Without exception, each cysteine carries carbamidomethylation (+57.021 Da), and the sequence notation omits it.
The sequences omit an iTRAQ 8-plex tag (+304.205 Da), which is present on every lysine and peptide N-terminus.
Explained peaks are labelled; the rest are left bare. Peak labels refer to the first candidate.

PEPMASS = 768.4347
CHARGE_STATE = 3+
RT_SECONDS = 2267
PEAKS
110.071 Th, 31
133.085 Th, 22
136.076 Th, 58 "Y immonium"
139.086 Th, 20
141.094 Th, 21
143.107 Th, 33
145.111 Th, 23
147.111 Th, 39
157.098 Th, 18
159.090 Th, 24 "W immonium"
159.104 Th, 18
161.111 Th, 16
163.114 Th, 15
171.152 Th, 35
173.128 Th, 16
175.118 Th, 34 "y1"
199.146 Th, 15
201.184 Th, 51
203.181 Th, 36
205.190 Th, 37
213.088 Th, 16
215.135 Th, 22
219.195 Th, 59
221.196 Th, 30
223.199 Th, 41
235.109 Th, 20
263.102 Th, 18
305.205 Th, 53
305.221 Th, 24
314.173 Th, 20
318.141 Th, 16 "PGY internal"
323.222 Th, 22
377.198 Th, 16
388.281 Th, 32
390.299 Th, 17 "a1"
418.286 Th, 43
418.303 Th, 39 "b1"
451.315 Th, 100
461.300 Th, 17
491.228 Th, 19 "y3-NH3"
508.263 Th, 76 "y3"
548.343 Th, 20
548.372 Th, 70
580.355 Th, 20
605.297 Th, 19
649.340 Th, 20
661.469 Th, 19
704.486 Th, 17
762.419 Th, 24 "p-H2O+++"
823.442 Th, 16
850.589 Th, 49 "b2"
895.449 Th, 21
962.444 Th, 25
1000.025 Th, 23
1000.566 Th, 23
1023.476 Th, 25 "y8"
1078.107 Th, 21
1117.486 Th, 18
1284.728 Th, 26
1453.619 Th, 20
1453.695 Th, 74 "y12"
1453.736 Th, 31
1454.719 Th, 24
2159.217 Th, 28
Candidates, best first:
1) LKPGYLEATVDWFR | fairly high, 90%
Mods: only the fixed ones
Chemical formula: C95[13C]14H167N25[15N]2O27
Calculated mass: 2302.2935 Da
Error: -4.9 ppm
Matched intensity: 24%
Protein: inorganic diphosphatase (PPA1, A0ABI7YW96)
Protein positions: 178-191
Taxon: Felis catus
Neutral mass: 2302.282 Da
Order not shown by the fragments: P3-L6, E7-D11, W12-F13

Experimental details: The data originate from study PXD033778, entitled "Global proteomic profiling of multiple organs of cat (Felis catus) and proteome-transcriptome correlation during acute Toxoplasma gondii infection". Species: Felis catus. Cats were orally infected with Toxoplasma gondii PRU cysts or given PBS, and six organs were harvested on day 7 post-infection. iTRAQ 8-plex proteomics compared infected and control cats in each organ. Sample conditions: time: 7 days post-infection. Enzyme used for proteolysis: trypsin. Data acquired on TripleTOF 5600.